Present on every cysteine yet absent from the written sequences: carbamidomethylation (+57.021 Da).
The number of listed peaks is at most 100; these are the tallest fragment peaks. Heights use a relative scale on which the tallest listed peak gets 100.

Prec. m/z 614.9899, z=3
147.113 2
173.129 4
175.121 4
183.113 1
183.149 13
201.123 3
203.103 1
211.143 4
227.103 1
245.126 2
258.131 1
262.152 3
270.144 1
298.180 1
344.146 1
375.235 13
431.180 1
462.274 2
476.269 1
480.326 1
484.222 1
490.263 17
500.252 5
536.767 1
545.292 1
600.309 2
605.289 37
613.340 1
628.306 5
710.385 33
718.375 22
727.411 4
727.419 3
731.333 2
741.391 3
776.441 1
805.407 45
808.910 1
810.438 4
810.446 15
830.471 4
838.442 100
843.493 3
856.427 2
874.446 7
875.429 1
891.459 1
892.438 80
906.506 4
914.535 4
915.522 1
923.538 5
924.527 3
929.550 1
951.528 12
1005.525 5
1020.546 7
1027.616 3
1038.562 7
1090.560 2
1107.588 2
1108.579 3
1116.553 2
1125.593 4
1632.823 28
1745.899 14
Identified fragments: 838.442 is b7; 892.438 is y8; 805.407 is y7; 605.289 is y5; 710.385 is b6; 1632.823 is y14; 718.375 is y6; 490.263 is y4; 810.446 is a7; 1745.899 is y15; 375.235 is y3; 183.149 is a2; 951.528 is b8; 1020.546 is b9-18; 1038.562 is b9; 923.538 is a8; 1005.525 is y9; 175.121 is y1; 211.143 is b2; 173.129 is int(IS-28); 1125.593 is b10; 201.123 is int(IS); 262.152 is y2; 245.126 is y2-17; 1107.588 is b10-18; 1116.553 is y10-17; 344.146 is int(LDD); 298.180 is b5^2; 183.113 is int(IS-18); 480.326 is b4; 476.269 is b8^2; 431.180 is int(SLDD)
Call: PILRDDQISSLDDISR, 99%
Elemental formula: C77H131N23O29 | Precursor mass error: -0.2 ppm | Bond coverage: 14 of 15 | Order not shown by the fragments: L3-R4

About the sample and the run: Organisms in this study: Spodoptera frugiperda and Trichoplusia ni. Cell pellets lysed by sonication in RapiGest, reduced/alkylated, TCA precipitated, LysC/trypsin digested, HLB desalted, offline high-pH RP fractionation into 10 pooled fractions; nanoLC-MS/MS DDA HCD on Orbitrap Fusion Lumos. Experimental condition: strain: High Five; material: cells; extract: tryptic peptides, high pH reversed-phase prefractionated; method: MaxQuant Andromeda peak list, HCD FTMS. The peptides come from proteins digested with trypsin. The software merged each recognised isotope cluster into one peak at charge 1.